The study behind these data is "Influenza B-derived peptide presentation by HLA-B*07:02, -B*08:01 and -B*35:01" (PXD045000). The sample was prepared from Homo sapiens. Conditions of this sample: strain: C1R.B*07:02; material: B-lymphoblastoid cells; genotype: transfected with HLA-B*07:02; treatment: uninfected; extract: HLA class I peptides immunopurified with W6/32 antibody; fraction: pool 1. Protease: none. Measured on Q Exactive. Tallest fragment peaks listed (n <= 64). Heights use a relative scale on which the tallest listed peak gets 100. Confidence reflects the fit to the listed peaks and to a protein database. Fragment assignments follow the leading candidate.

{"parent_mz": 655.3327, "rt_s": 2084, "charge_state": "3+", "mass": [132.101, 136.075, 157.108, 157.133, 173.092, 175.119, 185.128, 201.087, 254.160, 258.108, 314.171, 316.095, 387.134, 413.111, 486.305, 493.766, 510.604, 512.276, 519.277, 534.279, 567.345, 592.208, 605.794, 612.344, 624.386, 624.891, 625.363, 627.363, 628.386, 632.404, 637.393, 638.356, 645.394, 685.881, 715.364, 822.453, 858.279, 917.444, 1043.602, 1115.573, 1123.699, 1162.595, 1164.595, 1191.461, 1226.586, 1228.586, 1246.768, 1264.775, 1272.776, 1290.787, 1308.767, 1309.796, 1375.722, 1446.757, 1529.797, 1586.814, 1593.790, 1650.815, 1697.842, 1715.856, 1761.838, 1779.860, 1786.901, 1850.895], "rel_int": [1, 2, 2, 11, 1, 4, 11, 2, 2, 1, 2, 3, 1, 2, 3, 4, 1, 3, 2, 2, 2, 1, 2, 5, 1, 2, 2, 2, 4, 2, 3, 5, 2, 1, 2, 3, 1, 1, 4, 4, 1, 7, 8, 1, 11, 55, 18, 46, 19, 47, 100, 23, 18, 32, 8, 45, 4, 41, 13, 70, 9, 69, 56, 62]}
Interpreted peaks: 175.119 [y(1)], 493.766 [y(7)²⁺], 1115.573 [y(8)], 1375.722 [y(10)], 1446.757 [y(11)], 1593.790 [y(12)], 1650.815 [y(13)], 1779.860 [y(14)], 1850.895 [y(15)], 185.128 [b(2)], 314.171 [b(3)], 157.108 [y(1)-H2O], 715.364 [y(11)-NH3²⁺], 1529.797 [y(12)-CH4SO], 1586.814 [y(13)-CH4SO], 1715.856 [y(14)-CH4SO], 1761.838 [y(14)-H2O], 1786.901 [y(15)-CH4SO], 917.444 [y(15)-NH3²⁺], 157.133 [a(2)], 258.108 [int(AEG)], 136.075 [immonium Y]
Top candidate: IAEGM[Oxidation]AFIEQRNYIHR
Est. probability: 0.99
Modified residues: oxidation on M5; Calculated monoisotopic mass: 1962.9734 Da; Matched intensity: 52%; Backbone bonds with an ion: 9 of 15; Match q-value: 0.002; Organism: Homo sapiens; Precursor neutral mass: 1962.976 Da; Order taken from the database: F7-I8, Q10-H15